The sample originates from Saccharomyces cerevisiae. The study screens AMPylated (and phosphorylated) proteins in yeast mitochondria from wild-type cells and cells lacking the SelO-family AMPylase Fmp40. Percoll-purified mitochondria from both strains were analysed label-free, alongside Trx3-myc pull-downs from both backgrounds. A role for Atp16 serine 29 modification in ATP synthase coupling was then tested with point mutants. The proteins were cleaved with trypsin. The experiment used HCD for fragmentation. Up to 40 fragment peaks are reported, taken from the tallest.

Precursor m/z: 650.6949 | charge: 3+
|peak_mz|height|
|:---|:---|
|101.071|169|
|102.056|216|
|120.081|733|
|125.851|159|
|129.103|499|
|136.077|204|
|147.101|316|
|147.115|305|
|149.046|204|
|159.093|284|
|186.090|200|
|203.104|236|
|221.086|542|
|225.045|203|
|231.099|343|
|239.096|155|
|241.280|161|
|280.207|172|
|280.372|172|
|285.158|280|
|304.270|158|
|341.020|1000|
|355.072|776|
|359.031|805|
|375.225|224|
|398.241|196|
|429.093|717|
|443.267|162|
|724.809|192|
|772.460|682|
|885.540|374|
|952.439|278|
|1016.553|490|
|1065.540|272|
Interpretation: TEFKPFDSLIGQVILDK
Est. probability: 90%
Modified residues: none
Calculated mass: 1949.0510 Da
Explained intensity: 42%
Bond coverage: 6 of 16
Protein's organism: Saccharomyces cerevisiae
Order not fixed by the main ion series: T1-E2, F3-S8, G11-I14, L15-D16
Peak annotations: 101.07: imm(Q); 102.06: imm(E); 120.08: imm(F); 129.10: y1-18; 147.12: y1; 203.10: a2; 231.10: b2; 285.16: internal-GQV; 375.23: y3; 398.24: internal-IGQV; 443.27: y8^2; 772.46: y7; 885.54: y8; 952.44: b8; 1065.54: b9